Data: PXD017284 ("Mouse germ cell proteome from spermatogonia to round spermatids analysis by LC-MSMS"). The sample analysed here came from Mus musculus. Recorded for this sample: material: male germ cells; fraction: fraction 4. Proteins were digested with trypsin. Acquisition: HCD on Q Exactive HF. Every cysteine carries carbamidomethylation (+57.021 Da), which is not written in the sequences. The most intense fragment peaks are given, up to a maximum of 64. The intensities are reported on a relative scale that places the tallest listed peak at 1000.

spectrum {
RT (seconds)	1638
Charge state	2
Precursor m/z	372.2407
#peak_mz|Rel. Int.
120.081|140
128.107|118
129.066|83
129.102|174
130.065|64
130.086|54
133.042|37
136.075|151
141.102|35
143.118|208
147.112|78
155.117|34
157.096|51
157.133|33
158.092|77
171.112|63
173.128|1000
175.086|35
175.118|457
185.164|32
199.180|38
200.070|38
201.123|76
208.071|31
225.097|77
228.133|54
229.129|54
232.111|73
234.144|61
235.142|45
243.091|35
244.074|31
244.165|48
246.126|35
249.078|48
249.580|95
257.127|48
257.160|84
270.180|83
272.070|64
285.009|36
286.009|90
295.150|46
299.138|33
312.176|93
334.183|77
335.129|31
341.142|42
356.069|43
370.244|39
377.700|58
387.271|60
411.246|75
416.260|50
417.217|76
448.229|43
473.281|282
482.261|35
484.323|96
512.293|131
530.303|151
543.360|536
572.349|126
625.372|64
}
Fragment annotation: 175.118 (y(1)), 387.271 (y(3)), 543.360 (y(5)), 201.123 (b(2)), 158.092 (y(1)-NH3), 257.160 (y(2)-NH3), 370.244 (y(3)-NH3), 173.128 (a(2)), 270.180 (internal-GVI)
Putative IDs:
1. TVGVIVR (favoured, 70%)
Precursor neutral mass: 742.467 Da